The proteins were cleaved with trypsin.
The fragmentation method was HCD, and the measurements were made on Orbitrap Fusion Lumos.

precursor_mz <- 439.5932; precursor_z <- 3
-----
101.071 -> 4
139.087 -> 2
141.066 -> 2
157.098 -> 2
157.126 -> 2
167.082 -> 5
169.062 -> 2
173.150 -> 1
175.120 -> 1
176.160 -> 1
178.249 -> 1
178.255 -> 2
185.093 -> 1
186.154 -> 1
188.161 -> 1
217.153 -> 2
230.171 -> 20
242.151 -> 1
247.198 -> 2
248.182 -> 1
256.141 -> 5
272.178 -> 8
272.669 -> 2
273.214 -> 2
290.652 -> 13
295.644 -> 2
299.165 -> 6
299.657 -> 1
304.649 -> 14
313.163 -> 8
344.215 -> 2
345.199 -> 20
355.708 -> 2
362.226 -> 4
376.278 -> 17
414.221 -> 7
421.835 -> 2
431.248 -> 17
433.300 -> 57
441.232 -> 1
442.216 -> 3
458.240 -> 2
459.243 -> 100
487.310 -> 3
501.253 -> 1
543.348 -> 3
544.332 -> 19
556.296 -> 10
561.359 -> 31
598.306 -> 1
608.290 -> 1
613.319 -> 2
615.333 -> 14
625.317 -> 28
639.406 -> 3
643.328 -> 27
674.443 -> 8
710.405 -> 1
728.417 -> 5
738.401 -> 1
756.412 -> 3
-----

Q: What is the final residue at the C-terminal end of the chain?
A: Lysine (K)

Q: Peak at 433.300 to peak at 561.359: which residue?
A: The gap comes to 128.059. The residue that fits is glutamine (Q), residue mass 128.059.

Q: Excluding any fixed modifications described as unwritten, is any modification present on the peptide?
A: Yes, the peptide is modified: a TMT 6/10/11-plex tag on the N-terminus and a TMT 6/10/11-plex tag on K8.

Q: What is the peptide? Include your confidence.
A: (+229.16)-DNPSLQGK(+229.16) (confident)

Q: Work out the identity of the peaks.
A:
  376.278 y1
  433.300 y2
  217.153 y2^2
  561.359 y3
  674.443 y4
  345.199 b1
  459.243 b2
  556.296 b3
  643.328 b4
  756.412 b5
  543.348 y3-H2O
  544.332 y3-NH3
  272.669 y3-NH3^2
  441.232 b2-H2O
  442.216 b2-NH3
  625.317 b4-H2O
  738.401 b5-H2O
  431.248 a2
  615.333 a4
  728.417 a5
  157.098 int(PS-CO)
  167.082 int(PS-H2O)
  185.093 int(PS)
  242.151 int(LQ)
  101.071 imm Q
  230.171 tag ion

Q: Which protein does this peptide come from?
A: Aminotransferase class I and II (Dhaf_2948, B8FYP8), residues 104 to 111.

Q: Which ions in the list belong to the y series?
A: y1, y2, y3 and y4.

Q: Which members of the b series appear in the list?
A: b1, b2, b3, b4 and b5.